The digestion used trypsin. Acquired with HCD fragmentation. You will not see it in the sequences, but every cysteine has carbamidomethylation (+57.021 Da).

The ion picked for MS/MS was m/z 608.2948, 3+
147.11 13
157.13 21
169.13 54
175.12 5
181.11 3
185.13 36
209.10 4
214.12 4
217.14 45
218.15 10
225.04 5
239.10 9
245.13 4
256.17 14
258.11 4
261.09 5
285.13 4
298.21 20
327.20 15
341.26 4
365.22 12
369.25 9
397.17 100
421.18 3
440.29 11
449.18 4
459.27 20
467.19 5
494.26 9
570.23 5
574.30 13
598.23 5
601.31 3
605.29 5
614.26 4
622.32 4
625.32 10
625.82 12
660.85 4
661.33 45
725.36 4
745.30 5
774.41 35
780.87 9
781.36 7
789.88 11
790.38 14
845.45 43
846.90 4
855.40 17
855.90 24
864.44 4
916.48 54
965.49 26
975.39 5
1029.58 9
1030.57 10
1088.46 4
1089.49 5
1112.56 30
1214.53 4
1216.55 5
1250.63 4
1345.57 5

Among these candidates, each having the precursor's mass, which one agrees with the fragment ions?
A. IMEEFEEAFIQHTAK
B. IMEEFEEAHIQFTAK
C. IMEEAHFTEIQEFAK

IMEEAHFTEIQEFAK (C).

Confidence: 99%
Fragment assignments: 147.11 [y1], 218.15 [y2], 365.22 [y3], 494.26 [y4], 622.32 [y5], 864.44 [y7], 965.49 [y8], 1112.56 [y9], 625.32 [y10^2+], 660.85 [y11^2+], 725.36 [y12^2+], 789.88 [y13^2+], 855.40 [y14^2+], 245.13 [b2], 1088.46 [b9], 605.29 [y5-17], 780.87 [y13-18^2+], 781.36 [y13-17^2+], 217.14 [a2], 467.19 [int. EEAH], 625.82 [y10^2+ 13C], 790.38 [y13^2+ 13C], 855.90 [y14^2+ 13C]
Likely also present: ALIAALSDVNAR [z=2] - 175.12 [y1], 185.13 [b2], 298.21 [b3], 369.25 [b4], 440.29 [b5], 459.27 [y4], 574.30 [y5], 661.33 [y6], 774.41 [y7], 845.45 [y8], 916.48 [y9]